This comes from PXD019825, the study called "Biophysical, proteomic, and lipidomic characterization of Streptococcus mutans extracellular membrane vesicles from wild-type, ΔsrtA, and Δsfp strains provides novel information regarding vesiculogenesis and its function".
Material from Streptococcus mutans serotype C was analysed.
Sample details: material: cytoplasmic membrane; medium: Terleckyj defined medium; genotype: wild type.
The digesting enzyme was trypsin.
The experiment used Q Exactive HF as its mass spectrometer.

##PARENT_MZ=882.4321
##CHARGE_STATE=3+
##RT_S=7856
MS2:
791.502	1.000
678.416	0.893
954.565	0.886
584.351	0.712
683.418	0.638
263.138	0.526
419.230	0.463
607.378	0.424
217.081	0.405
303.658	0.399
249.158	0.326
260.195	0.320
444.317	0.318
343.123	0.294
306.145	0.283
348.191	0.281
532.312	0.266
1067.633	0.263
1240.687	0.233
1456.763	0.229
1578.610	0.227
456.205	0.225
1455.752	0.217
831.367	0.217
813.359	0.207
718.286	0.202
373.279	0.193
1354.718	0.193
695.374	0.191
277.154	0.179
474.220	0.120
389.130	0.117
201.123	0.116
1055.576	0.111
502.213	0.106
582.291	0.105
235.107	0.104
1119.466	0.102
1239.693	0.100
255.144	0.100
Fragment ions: 260.20 [y_2], 373.28 [y_3], 444.32 [y_4], 607.38 [y_5], 678.42 [y_6], 791.50 [y_7], 954.57 [y_8], 1067.63 [y_9], 1239.69 [y_11], 1354.72 [y_12], 1455.75 [y_13], 217.08 [b_2], 474.22 [b_5], 718.29 [b_7], 831.37 [b_8], 1119.47 [b_11], 343.12 [b_4-H2O], 456.21 [b_5-H2O], 813.36 [b_8-H2O], 201.12 [int. SI], 235.11 [int. AY], 249.16 [int. LY-CO], 277.15 [int. LY], 306.15 [int. AYA], 348.19 [int. YIA], 389.13 [int. TDGD], 419.23 [int. IAYA], 1456.76 [y_13 iso1]
Proposed peptide: TDGSIEDLSNSATDGDLYIAYALIK
ID confidence: firm, 99%
Mods: none; Molecular formula: C115H181N27O44; Calculated mass: 2644.2756 Da; Error: -0.4 ppm; Share of listed intensity explained: 71%; Cleavages seen: 16 of 24; Measured neutral mass: 2644.274 Da